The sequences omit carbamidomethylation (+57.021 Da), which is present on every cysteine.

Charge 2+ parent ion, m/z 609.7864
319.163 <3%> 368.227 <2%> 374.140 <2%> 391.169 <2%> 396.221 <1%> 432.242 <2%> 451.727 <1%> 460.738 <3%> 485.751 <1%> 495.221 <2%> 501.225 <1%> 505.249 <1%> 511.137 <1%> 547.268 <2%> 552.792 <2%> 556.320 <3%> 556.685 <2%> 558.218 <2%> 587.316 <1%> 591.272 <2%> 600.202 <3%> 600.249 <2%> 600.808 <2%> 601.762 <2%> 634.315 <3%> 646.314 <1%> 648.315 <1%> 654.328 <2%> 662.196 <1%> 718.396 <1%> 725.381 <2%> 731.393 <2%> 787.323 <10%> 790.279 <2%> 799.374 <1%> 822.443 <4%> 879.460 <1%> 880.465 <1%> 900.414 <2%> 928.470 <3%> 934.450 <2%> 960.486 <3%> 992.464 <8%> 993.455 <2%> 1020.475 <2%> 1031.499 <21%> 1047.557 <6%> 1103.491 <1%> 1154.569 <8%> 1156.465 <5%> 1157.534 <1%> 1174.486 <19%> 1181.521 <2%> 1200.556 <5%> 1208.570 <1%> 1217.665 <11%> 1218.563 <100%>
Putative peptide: PEGGM(+15.99)AIDIGDK
Match confidence: 0.80
Labelled peaks: [(319.163, "y3"), (432.242, "y4"), (547.268, "y5"), (731.393, "y7"), (787.323, "b8"), (900.414, "b9"), (928.470, "y10-CH4SO"), (992.464, "y10"), (1103.491, "y11-H2O"), (1218.563, "parent")]

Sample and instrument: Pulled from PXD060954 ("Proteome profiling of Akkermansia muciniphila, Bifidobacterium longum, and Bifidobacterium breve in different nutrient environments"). Sample from Akkermansia muciniphila ATCC BAA-835. Digestion of the proteins employed trypsin. Acquisition instrument: timsTOF Pro.